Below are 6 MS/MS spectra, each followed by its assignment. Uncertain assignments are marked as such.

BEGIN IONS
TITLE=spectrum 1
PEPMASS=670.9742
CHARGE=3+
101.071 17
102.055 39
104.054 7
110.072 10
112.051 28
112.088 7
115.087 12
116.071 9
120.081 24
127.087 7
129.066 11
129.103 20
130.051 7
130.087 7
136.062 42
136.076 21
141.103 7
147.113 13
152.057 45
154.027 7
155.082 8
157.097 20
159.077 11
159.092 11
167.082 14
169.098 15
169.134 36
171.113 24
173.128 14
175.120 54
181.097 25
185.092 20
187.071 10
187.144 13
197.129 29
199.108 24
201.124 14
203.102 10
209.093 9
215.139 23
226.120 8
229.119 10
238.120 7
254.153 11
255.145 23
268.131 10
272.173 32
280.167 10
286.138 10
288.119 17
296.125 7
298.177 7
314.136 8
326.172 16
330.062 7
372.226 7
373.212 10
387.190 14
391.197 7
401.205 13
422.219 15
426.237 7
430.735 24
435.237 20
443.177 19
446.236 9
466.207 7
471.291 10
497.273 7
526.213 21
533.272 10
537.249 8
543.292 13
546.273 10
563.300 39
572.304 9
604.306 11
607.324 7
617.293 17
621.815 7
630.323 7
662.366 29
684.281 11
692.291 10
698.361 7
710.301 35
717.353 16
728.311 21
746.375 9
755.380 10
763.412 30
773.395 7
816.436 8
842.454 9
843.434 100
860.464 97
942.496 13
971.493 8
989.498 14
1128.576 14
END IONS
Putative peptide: TTT(ph)PSEEPVEPTVQYPR (confidence 0.65); else TTTPS(ph)EEPVEPTVQYPR (confidence 0.25); else TT(ph)TPSEEPVEPTVQYPR (confidence 0.05)
Peak annotations for the first candidate: 101.071 imm. Q, 102.055 imm. E, 112.088 imm. R-NH3, 136.076 imm. Y, 175.120 y1, 185.092 b2-H2O, 203.102 b2, 255.145 y2-NH3, 272.173 y2, 280.167 internal-PTV-H2O, 286.138 b3-H3PO4, 296.125 internal-PSE-H2O, 298.177 internal-PTV, 314.136 internal-PSE, 326.172 internal-EPV, 391.197 internal-VQY, 422.219 y7-NH3 2+, 426.237 internal-PTVQ, 430.735 y7 2+, 435.237 y3, 443.177 internal-PSEE, 546.273 y4-NH3, 563.300 y4, 662.366 y5, 728.311 b7-H3PO4, 763.412 y6, 842.454 y7-H2O, 843.434 y7-NH3, 860.464 y7, 971.493 y8-H2O, 989.498 y8

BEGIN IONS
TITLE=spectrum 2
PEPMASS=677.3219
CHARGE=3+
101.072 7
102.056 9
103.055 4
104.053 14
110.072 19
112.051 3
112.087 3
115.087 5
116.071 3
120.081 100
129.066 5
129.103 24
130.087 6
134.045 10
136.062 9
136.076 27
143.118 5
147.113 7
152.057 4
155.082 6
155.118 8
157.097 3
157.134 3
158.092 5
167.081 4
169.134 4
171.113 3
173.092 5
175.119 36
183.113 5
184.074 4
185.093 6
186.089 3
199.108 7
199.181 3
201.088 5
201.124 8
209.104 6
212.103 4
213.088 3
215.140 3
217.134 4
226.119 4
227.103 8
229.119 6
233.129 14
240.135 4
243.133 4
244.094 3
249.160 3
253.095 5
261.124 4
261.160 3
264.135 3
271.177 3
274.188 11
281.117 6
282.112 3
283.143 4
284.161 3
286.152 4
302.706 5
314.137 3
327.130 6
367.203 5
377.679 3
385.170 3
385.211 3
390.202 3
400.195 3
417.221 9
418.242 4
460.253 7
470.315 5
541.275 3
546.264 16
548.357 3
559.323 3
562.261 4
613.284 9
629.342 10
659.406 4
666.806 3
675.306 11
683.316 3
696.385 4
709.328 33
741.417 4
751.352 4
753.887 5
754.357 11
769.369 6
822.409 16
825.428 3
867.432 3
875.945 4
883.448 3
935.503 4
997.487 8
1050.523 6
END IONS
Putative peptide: SLTTPES(ph)AIDILYENQR (confidence 0.35); else SLTT(ph)PESAIDILYENQR (confidence 0.35); else SLT(ph)TPESAIDILYENQR (confidence 0.15); else S(ph)LTTPESAIDILYENQR (confidence 0.05)
Peak annotations for the first candidate: 101.072 imm. Q, 102.056 imm. E, 112.087 imm. R-NH3, 136.076 imm. Y, 158.092 y1-NH3, 175.119 y1, 183.113 b2-H2O, 201.124 b2, 284.161 b3-H2O, 286.152 y2-NH3, 385.211 b4-H2O, 400.195 y3-NH3, 417.221 y3, 546.264 y4, 709.328 y5, 769.369 b8-H3PO4, 822.409 y6, 935.503 y7, 997.487 b10-H3PO4, 1050.523 y8

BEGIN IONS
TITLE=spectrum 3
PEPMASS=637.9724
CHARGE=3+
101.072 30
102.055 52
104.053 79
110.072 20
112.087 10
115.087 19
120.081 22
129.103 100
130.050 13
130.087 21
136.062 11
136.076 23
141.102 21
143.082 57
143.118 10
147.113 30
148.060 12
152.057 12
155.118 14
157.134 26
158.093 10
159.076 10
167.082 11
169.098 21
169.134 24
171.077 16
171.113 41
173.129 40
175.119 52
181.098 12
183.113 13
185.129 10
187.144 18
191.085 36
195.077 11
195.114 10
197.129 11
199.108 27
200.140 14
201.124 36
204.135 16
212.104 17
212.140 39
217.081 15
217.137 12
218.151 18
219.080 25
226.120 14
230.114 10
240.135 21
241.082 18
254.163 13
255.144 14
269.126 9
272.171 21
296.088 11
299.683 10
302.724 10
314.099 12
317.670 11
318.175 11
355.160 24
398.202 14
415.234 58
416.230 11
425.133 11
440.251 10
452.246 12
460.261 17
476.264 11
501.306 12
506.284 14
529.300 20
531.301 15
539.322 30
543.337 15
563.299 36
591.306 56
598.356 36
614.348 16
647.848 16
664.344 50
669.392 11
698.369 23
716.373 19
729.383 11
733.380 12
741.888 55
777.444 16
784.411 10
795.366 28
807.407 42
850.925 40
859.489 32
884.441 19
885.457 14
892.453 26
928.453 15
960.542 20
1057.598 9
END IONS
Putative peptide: LSMSTIPRPDSSAS(ph)LNR (confidence 0.45); else LSMSTIPRPDSS(ph)ASLNR (confidence 0.30); else LSMSTIPRPDS(ph)SASLNR (confidence 0.20)
Peak annotations for the first candidate: 104.053 imm. M, 112.087 imm. R-NH3, 158.093 y1-NH3, 173.129 a2, 175.119 y1, 183.113 b2-H2O, 201.124 b2, 355.160 y6-H2O 2+, 591.306 y11-H3PO4 2+, 647.848 y12-H3PO4 2+, 698.369 y13-H3PO4 2+, 716.373 y7-H3PO4, 741.888 y14-H3PO4 2+, 807.407 y15-H3PO4 2+, 850.925 y16-H3PO4 2+, 928.453 y9-H3PO4

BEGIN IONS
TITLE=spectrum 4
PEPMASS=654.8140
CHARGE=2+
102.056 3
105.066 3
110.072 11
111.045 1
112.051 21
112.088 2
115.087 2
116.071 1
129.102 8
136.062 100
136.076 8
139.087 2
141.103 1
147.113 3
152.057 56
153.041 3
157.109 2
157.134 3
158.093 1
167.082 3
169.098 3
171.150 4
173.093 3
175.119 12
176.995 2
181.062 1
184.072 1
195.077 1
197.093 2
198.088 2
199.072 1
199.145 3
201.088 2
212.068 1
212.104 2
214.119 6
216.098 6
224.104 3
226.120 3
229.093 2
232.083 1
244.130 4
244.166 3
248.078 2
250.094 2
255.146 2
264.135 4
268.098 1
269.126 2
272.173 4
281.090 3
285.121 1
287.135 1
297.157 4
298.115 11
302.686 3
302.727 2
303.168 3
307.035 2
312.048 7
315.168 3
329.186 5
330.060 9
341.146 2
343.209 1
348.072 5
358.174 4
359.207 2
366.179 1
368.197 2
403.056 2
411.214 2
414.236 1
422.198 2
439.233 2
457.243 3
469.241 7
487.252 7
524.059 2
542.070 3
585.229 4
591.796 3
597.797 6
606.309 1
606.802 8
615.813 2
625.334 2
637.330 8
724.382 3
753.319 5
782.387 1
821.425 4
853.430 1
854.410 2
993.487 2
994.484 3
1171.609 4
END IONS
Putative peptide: unidentified

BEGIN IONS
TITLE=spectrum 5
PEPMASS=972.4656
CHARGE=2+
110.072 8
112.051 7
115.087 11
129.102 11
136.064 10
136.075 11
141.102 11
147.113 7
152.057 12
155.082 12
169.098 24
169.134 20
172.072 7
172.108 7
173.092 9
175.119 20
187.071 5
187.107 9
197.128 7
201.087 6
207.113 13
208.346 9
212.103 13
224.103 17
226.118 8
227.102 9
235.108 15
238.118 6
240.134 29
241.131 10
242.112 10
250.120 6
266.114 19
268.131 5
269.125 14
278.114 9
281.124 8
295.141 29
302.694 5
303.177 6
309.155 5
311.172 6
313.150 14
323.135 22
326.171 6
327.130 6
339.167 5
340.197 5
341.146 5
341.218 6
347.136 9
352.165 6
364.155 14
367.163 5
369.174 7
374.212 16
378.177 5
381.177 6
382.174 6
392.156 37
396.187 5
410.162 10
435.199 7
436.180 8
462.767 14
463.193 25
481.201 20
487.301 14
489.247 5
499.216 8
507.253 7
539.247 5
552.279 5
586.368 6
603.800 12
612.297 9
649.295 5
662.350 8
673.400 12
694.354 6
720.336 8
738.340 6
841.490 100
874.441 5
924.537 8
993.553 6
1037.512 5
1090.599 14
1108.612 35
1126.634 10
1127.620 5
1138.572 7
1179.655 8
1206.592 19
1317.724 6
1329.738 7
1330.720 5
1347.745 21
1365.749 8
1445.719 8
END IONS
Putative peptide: EGPGSAPAAPST(ph)PASVIAQR (confidence 0.95); else EGPGSAPAAPS(ph)TPASVIAQR (confidence 0.05)
Matched intensity: 42%
Peak annotations for the first candidate: 175.119 y1, 187.071 b2, 212.103 internal-GPG, 224.103 internal-PGS-H2O, 240.134 internal-APA, 242.112 internal-PGS, 266.114 b3-H2O, 303.177 y2, 311.172 internal-APAA, 313.150 a4, 323.135 b4-H2O, 341.146 b4, 374.212 y3, 481.201 b6-H2O, 487.301 y4, 499.216 b6, 586.368 y5, 603.800 y11 2+, 649.295 b8-H2O, 673.400 y6, 720.336 b9-H2O, 738.340 b9, 841.490 y8, 924.537 y9-H3PO4, 1108.612 y11-H3PO4, 1179.655 y12-H3PO4, 1206.592 y11, 1347.745 y14-H3PO4, 1445.719 y14

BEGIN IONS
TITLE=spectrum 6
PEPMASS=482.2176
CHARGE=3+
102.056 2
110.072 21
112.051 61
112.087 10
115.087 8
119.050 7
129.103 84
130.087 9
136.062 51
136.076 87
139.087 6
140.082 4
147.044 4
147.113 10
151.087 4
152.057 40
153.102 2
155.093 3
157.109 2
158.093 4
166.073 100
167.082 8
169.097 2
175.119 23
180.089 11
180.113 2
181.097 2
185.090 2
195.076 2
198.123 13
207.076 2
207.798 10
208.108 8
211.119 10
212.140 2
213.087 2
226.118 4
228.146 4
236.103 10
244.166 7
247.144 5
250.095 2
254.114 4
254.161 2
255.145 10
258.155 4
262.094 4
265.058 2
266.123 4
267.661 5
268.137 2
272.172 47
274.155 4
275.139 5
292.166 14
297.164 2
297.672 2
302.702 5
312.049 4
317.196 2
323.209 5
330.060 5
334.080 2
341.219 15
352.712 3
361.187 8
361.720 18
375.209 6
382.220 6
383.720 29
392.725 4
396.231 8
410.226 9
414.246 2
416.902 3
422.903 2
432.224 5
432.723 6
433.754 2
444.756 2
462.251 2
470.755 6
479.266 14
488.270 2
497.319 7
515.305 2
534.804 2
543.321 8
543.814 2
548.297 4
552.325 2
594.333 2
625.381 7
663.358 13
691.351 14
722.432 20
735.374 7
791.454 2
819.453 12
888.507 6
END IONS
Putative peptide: YKS(ph)PS(ph)PQRPPK (confidence 0.99)
Matched intensity: 33%
Peak annotations: 112.087 imm. R-NH3, 129.103 y1-H2O, 130.087 y1-NH3, 136.076 imm. Y, 147.113 y1, 181.097 b3-H3PO4 2+, 244.166 y2, 274.155 b2-H2O, 275.139 b2-NH3, 292.166 b2, 323.209 y3-H2O, 341.219 y3, 361.187 b3-H3PO4, 361.720 y6 2+, 382.220 internal-PQR, 396.231 y7-H3PO4 2+, 444.756 y8-H3PO4 2+, 479.266 internal-PQRP, 497.319 y4, 625.381 y5, 722.432 y6, 791.454 y7-H3PO4, 888.507 y8-H3PO4

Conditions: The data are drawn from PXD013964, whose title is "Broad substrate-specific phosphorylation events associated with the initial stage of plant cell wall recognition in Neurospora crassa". The sample analysed here came from Neurospora crassa. Mycelia lysed, reduced, alkylated, trypsin digested, C18 desalted; 200 µg peptides enriched for phosphopeptides by Fe3+-NTA IMAC; label-free LC-MS/MS on Q Exactive (HF) for global and phospho-proteome.